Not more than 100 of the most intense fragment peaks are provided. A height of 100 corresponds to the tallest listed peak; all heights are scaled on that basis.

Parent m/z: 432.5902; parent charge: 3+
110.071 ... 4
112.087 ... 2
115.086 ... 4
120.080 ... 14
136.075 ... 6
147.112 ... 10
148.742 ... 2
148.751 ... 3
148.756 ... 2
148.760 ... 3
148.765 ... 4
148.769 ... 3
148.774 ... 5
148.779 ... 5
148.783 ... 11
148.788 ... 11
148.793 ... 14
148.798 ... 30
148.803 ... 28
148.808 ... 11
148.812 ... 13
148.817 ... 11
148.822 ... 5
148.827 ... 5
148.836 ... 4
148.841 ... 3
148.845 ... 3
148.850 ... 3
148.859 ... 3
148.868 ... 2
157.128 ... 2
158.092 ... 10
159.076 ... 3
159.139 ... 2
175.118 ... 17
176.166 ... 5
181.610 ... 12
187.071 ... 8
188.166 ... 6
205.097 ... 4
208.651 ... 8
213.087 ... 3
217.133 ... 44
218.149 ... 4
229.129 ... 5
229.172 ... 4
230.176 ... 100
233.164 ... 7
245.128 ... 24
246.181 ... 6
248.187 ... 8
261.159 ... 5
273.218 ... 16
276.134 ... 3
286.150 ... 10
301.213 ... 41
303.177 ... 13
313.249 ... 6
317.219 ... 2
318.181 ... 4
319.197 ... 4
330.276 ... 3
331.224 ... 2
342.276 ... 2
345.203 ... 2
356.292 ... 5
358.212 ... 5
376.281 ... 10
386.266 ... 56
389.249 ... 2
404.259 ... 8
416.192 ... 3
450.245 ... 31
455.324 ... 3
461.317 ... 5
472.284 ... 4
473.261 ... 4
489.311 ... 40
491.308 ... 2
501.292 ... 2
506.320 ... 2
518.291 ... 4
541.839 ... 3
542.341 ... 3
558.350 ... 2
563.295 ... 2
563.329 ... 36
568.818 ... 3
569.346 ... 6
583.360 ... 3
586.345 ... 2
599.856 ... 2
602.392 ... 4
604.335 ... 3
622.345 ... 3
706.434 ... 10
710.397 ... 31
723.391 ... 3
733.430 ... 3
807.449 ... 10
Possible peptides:
  MK(tmt)PFIFGAR, probability 0.99
Modifications: a TMT 6/10/11-plex tag on K2; Chemical formula: C59[13C]4H99N14[15N]O12S; Monoisotopic mass: 1294.7423 Da; Precursor error: +5.0 ppm; Cleavages seen: 6 of 8; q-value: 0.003; Taxon: Escherichia coli; Order not fixed by the main ion series: M1-K2, G7-A8
Fragment assignments: y1 (175.118); y3 (303.177); y4 (450.245); y5 (563.329); y6 (710.397); y7 (807.449); b4 (733.430); y1-NH3 (158.092); y2-NH3 (229.129); y3-NH3 (286.150); b4-H2O 2+ (358.212); FGA internal (276.134); IFG internal (318.181); imm. R-NH3 (112.087); imm. F (120.080)

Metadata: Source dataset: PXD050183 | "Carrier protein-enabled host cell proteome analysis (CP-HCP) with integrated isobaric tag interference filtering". Sample from Escherichia coli. Conditions of this sample: strain: DH5-alpha; material: cell lysate digest; medium: LB broth. Enzyme: trypsin. The instrument was Orbitrap Fusion, and the fragmentation method was HCD.